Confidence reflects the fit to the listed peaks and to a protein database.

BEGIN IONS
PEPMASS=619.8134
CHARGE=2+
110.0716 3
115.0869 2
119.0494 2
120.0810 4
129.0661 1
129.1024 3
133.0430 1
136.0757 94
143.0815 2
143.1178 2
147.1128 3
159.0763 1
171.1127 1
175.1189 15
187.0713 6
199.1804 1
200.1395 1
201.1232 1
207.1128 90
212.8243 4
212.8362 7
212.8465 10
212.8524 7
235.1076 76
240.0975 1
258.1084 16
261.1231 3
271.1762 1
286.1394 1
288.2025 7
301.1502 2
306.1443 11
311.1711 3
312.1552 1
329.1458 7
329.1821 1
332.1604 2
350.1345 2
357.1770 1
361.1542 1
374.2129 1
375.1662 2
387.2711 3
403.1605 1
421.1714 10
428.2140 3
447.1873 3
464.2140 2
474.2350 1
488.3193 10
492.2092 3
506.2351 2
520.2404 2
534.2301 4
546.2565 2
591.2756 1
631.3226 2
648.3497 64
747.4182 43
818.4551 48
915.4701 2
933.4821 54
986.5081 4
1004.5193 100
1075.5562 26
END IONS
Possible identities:
1) YAADAVC(+57.02)TVLR [99%]
Modified residues: carbamidomethylation on C7
Molecular formula: C53H87N15O17S
Monoisotopic mass: 1237.6125 Da
Precursor mass error: -0.2 ppm
Matched intensity: 90%
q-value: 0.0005
Stretches of unproven order: none
Fragment ions:
- y1, 175.12
- y2, 288.20
- y3, 387.27
- y4, 488.32
- y5, 648.35
- y6, 747.42
- y6++, 374.21
- y7, 818.46
- y8, 933.48
- y9, 1004.52
- y10, 1075.56
- b2, 235.11
- b3, 306.14
- b4, 421.17
- b5, 492.21
- b6, 591.28
- y2-NH3, 271.18
- y5-NH3, 631.32
- y8-H2O, 915.47
- y9-H2O, 986.51
- b4-H2O, 403.16
- a2, 207.11
- a5, 464.21
- int AA-CO, 115.09
- int AA, 143.08
- int AV-CO, 143.12
- int AD-CO, 159.08
- int AV, 171.11
- int AD, 187.07
- int TV, 201.12
- int AAD, 258.11
- int DAV, 286.14
- int AADA, 329.15
- int ADAV, 357.18
- int VC(+57.02)T, 361.15
- int C(+57.02)TVL, 474.24
- C(cam) immonium, 133.04
- Y immonium, 136.08

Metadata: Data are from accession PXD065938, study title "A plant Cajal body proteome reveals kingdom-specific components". Taxon: Nicotiana benthamiana. Recorded for this sample: material: leaf; extract: streptavidin-enriched biotinylated proteins; treatment: biotin labelling; method: Q Exactive HF, top7; pooled peak list. Digestion enzyme: trypsin. The software merged each recognised isotope cluster into one peak at charge 1.